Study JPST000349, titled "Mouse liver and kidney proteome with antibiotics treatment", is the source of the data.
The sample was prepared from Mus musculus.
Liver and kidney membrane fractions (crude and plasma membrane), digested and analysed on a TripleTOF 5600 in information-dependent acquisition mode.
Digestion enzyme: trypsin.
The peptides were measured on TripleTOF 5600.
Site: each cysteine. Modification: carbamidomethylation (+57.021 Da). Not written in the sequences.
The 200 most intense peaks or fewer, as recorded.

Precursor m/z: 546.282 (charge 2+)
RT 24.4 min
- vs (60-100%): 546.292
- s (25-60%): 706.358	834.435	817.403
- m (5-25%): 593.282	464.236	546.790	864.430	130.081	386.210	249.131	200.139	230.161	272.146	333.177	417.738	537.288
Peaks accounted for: 464.236 y4; 593.282 y5 +E; 706.358 y6 +L; 834.435 y7 +Q; 386.210 b4; 817.403 y7-NH3; 537.288 prec-H2O 2+
Proposed peptides:
* SGLQLEETSK	90%
Elemental formula: C45H78N12O19
Calculated mass: 1090.5506 Da
Matched intensity: 46%
Protein: 5-oxoprolinase (Oplah, Q8K010)
Protein positions: 642-651